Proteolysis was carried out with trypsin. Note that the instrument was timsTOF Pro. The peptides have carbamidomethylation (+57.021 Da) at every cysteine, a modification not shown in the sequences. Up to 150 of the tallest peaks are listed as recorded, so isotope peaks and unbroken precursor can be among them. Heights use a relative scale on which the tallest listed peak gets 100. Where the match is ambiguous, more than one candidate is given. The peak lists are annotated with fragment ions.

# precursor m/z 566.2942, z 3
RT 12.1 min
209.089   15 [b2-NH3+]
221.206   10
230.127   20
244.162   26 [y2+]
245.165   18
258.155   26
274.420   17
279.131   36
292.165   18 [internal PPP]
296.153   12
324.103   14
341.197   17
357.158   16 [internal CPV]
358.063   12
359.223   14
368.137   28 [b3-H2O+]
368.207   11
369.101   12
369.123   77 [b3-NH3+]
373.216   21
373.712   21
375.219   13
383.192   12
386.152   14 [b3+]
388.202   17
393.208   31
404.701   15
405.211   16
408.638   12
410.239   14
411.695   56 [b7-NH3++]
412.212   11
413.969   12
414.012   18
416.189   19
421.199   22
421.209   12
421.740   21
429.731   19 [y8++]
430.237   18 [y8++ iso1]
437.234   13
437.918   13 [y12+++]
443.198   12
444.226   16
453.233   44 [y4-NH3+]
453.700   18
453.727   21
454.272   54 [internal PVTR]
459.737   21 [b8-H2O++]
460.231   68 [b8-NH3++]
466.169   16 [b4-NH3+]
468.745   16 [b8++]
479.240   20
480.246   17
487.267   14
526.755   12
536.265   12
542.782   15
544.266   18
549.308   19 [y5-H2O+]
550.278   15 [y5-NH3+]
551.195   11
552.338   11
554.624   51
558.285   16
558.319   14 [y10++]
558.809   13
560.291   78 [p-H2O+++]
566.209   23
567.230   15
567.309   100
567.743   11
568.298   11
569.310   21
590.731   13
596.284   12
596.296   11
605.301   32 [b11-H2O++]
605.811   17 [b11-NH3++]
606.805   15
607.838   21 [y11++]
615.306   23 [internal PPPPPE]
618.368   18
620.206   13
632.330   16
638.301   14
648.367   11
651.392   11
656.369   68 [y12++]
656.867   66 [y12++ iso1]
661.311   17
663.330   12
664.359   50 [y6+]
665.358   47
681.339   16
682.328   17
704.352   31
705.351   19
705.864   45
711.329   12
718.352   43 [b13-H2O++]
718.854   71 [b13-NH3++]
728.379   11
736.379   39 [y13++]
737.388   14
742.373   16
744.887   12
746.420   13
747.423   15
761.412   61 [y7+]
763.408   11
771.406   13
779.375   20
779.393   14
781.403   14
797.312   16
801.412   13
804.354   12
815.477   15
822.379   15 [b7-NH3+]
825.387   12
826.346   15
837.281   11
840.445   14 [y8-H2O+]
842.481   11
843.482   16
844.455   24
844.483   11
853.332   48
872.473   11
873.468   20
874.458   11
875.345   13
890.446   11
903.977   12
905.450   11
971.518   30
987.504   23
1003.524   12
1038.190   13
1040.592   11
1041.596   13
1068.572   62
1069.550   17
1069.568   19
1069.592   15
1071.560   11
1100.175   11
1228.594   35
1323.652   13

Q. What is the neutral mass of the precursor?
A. That works out to 1695.861 Da: (m/z − 1.00728) × 3.

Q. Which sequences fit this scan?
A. QPCPVTRPPPPPEPK
Confidence in the match: secure, 99%
Competing matches: -